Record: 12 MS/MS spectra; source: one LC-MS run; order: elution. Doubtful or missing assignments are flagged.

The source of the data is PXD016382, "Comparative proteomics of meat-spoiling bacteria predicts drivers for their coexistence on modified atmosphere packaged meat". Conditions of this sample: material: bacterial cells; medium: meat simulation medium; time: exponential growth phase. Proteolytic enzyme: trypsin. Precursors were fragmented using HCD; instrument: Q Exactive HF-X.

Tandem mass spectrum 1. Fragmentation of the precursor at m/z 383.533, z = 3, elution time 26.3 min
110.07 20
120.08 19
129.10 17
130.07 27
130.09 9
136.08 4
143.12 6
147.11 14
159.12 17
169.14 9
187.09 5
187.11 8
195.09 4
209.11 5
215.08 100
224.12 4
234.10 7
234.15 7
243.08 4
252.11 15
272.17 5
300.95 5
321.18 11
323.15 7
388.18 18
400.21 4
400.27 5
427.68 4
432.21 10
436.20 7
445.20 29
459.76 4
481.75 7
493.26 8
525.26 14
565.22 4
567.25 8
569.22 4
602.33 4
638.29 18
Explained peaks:
159.12,a2
525.26,y9 2+
432.21,y7 2+
493.26,y9-CH4SO 2+
187.11,b2
481.75,y8 2+
272.17,y2
400.27,y3
602.33,y5
400.21,y7-CH4SO 2+
Shortlist:
- VSVNM[Oxidation]SDKPR | strong, 90%
Molecular formula: C46H81N15O17S; Cleavages seen: 6 of 9; Neutral mass: 1147.577 Da

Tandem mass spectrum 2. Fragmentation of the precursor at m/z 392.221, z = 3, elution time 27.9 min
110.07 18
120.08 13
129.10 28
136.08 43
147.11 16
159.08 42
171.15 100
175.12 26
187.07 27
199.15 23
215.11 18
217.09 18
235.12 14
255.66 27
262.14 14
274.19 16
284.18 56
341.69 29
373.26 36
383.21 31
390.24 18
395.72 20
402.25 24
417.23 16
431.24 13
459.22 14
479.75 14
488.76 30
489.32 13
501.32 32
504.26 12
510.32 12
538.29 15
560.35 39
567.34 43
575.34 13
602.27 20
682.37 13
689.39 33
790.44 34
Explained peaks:
171.15,a2
560.35,y5
790.44,y7
689.39,y6
488.76,y9 2+
129.10,y1-H2O
199.15,b2
395.72,y7 2+
390.24,y3
147.11,y1
538.29,y10 2+
479.75,y9-H2O 2+
262.14,y2
431.24,y8 2+
Shortlist:
- VVDATEAVKDK | very strong, 99%
Molecular formula: C50H87N13O19; Cleavages seen: 9 of 10; Neutral mass: 1173.641 Da

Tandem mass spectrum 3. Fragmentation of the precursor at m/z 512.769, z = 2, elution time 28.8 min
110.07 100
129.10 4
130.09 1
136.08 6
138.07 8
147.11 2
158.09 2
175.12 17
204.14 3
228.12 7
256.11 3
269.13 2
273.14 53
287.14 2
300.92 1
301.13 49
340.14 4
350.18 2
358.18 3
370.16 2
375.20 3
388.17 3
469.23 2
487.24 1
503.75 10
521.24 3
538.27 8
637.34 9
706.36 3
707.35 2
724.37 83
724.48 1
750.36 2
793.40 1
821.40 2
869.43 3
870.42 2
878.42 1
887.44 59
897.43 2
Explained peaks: no ion series assigned
Shortlist: no confident match
Neutral mass: 1023.523 Da

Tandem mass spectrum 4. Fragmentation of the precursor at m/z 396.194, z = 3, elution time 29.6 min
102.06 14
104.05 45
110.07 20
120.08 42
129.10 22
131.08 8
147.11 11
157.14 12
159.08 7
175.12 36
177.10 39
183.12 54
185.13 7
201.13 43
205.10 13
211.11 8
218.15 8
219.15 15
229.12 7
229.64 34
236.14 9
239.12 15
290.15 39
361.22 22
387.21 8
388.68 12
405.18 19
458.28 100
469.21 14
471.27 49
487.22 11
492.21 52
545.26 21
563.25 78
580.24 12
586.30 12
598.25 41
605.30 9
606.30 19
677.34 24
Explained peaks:
458.28,y4
104.05,imm M
598.25,b5
175.12,y1
229.64,y4 2+
361.22,y3
110.07,imm H
239.12,b2
469.21,b4
102.06,imm E
580.24,b5-H2O
Shortlist:
- HTTEEMPSVR | very strong, 99%
Molecular formula: C48H79N15O18S; Cleavages seen: 6 of 9; Neutral mass: 1185.560 Da

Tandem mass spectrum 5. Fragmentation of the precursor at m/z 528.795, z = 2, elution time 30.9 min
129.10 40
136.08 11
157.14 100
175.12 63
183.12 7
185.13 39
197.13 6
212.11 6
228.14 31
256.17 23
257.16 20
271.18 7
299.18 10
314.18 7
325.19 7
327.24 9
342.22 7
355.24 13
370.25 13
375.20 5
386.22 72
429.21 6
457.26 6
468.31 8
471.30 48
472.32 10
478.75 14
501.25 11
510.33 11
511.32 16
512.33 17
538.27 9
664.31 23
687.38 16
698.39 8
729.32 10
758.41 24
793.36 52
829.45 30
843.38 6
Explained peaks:
471.30,y4
129.10,y1-H2O
228.14,b3
829.45,y8
758.41,y7
687.38,y6
299.18,b4
271.18,a4
Shortlist:
- AGVAATDPNIK | strong, 90%
Molecular formula: C45H77N13O16; Cleavages seen: 4 of 10; Neutral mass: 1055.575 Da

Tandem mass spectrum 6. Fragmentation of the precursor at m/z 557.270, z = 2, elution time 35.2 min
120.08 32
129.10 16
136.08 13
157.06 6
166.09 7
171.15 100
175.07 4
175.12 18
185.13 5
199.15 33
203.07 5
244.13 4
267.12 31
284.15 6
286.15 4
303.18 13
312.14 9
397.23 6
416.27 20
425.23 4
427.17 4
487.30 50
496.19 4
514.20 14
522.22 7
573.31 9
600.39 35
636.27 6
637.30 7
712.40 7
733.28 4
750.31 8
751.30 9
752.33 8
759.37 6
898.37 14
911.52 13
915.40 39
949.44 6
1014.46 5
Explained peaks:
171.15,a2
915.40,y7
199.15,b2
120.08,imm F
898.37,y7-NH3
136.08,imm Y
752.33,y6
522.22,internal YDKD
637.30,y5
166.09,y1
1014.46,y8
244.13,internal DK
Shortlist:
- VVYDKDNNF | very strong, 99%
Molecular formula: C50H72N12O17; Cleavages seen: 5 of 8; Neutral mass: 1112.525 Da

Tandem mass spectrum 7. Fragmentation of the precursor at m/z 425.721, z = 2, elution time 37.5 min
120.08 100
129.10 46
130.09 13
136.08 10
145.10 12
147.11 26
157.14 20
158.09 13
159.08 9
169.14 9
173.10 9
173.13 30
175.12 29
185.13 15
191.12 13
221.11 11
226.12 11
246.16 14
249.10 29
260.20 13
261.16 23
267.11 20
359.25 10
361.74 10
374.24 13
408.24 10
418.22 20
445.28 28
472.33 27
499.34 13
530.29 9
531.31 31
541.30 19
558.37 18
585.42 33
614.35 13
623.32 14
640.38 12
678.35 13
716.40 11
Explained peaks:
531.31,y4
175.12,y1
418.22,y3
158.09,y1-NH3
614.35,y5-CH4SO
678.35,y5
145.10,a2
173.10,b2
Shortlist:
- ATM[Oxidation]LGWR | very strong, 99%
Molecular formula: C37H59N11O10S; Cleavages seen: 4 of 6; Neutral mass: 849.427 Da

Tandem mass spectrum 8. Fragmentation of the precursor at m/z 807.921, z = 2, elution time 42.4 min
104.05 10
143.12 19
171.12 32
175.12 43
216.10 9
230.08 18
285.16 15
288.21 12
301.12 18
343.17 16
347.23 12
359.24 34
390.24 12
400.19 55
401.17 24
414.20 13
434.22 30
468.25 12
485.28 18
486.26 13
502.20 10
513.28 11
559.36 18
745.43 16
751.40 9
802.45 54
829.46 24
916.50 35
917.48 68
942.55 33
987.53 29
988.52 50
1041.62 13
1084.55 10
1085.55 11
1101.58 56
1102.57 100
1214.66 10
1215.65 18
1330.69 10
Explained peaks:
175.12,y1
942.55,y8
829.46,y7
1041.62,y9
216.10,b2
Shortlist:
- TNDDQVINQEALVR | strong, 90%
Molecular formula: C66H111N21O26; Cleavages seen: 5 of 13; Neutral mass: 1613.827 Da

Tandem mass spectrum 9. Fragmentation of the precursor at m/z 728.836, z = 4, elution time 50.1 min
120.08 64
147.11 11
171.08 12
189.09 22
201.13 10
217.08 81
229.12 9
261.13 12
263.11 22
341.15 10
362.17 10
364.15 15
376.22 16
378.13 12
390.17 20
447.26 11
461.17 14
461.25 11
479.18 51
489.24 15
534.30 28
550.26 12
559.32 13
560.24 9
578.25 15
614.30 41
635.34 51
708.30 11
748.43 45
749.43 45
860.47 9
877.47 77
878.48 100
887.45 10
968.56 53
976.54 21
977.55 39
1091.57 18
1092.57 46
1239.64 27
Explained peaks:
559.32,y5
147.11,y1
560.24,b10-NH3 2+
Shortlist:
- QNDDNDLIAHSDADGMILM[Oxidation]MHPVSEK | very weak, 30%
- QNDDNDLIAHSDADGMILMM[Oxidation]HPVSEK | very weak, 20%
- QNDDNDLIAHSDADGM[Oxidation]ILMMHPVSEK | very weak, 10%
- another sequence or form | weak, 40%
Too few site-determining ions to place the modification firmly.
Neutral mass: 2911.315 Da

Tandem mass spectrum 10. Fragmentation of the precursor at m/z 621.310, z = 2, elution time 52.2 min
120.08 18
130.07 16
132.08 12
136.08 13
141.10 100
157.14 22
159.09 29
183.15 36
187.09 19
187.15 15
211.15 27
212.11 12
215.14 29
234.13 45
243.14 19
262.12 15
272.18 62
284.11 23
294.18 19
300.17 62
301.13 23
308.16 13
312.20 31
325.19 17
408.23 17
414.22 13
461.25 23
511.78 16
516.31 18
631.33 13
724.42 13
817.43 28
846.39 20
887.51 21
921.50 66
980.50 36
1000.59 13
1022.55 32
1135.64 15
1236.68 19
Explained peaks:
234.13,a2
980.50,y8
817.43,y7
120.08,imm F
262.12,b2
136.08,imm Y
631.33,y5
Shortlist:
- NFYSVDMLPR | strong, 90%
Molecular formula: C56H84N14O16S; Cleavages seen: 3 of 9; Neutral mass: 1240.605 Da

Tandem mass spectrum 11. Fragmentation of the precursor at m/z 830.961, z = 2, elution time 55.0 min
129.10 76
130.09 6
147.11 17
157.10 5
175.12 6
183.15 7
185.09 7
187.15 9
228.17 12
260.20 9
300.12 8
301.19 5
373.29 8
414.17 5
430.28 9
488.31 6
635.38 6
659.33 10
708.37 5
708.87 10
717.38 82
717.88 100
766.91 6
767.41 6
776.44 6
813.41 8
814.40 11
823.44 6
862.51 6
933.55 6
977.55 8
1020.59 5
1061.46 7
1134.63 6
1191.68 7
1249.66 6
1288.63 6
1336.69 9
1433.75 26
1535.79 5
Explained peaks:
717.88,y13 2+ iso1
717.38,y13 2+
129.10,y1-H2O
1433.75,y13
147.11,y1
228.17,b2
708.87,y13-NH3 2+
260.20,y2
1336.69,y12
300.12,internal PSD
373.29,y3
185.09,internal PS
130.09,y1-NH3
488.31,y4
767.41,y14 2+ iso1
1249.66,y11
862.51,y7
1288.63,b12
933.55,y8
766.91,y14 2+
1134.63,y10
635.38,y5
708.37,y13-H2O 2+
414.17,internal PSDN
157.10,internal PS-CO
1020.59,y9
Shortlist:
- KVPSDNSANLFDLIK | very strong, 99%
Molecular formula: C74H121N19O24; Cleavages seen: 13 of 14; Neutral mass: 1659.907 Da

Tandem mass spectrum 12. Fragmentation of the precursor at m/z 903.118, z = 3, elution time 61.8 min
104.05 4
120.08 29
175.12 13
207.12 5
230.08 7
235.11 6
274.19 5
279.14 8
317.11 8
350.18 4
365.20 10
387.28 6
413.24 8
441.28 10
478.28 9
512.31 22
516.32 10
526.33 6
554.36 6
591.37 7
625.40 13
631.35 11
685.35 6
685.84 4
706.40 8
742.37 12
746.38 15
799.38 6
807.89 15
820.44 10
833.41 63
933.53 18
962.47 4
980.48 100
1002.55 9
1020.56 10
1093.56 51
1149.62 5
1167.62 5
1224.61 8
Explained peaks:
980.48,y8
833.41,y7
1093.56,y9
120.08,imm F
933.53,b8
807.89,b14 2+
746.38,y6
175.12,y1
742.37,b13 2+
631.35,y5
365.20,b3
820.44,b7
516.32,y4
1020.56,b9
478.28,b4
1002.55,b9-H2O
317.11,internal SDN
1224.61,y10
706.40,b6
230.08,internal DN
591.37,b5
235.11,internal SF
387.28,y3
685.35,b12 2+
799.38,b14-NH3 2+
274.19,y2
207.12,internal SF-CO
1167.62,b10
1149.62,b10-H2O
104.05,imm M
962.47,y8-H2O
Shortlist:
- INHLLDNLSFSDNMLFSDDELVR | very strong, 99%
Molecular formula: C118H183N31O40S; Cleavages seen: 19 of 22; Neutral mass: 2706.332 Da